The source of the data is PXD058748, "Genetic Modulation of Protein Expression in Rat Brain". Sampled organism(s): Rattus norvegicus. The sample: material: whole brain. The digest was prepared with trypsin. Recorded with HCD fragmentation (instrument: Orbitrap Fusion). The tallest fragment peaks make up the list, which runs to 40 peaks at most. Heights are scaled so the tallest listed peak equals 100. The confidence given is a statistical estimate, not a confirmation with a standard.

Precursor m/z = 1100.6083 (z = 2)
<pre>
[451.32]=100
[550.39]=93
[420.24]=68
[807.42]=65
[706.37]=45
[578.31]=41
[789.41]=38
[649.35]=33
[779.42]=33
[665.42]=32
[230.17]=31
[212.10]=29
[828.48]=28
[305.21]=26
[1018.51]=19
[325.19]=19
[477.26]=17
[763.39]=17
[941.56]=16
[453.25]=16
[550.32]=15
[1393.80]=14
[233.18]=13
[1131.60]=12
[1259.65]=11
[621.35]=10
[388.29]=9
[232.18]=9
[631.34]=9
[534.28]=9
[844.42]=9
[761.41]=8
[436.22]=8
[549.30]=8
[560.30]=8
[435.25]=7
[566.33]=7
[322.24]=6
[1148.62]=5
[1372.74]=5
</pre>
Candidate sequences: {"[+304.2071]-DGTAGTPNLQLYDVK[+304.2071]": "confident"}
Explained intensity: 85%
Backbone bonds with an ion: 13 of 14
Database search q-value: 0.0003
From protein: Eukaryotic translation initiation factor 2A (Eif2a, A0A8I6GH40)
Position in protein: 109-123
Residues whose order the peaks leave open: P7-N8
Interpreted peaks: int. PN = 212.10 | whole tag = 305.21 | int. PNL = 325.19 | b1 = 420.24 | y1 = 451.32 | int. PNLQ = 453.25 | b2 = 477.26 | a3 = 550.32 | y2 = 550.39 | b3-H2O = 560.30 | int. PNLQL = 566.33 | b3 = 578.31 | a4 = 621.35 | b4-H2O = 631.34 | b4 = 649.35 | y3 = 665.42 | b5 = 706.37 | a6 = 779.42 | b6-H2O = 789.41 | b6 = 807.42 | y4 = 828.48 | y5 = 941.56 | b8 = 1018.51 | b9 = 1131.60 | b10 = 1259.65 | b11 = 1372.74 | y9 = 1393.80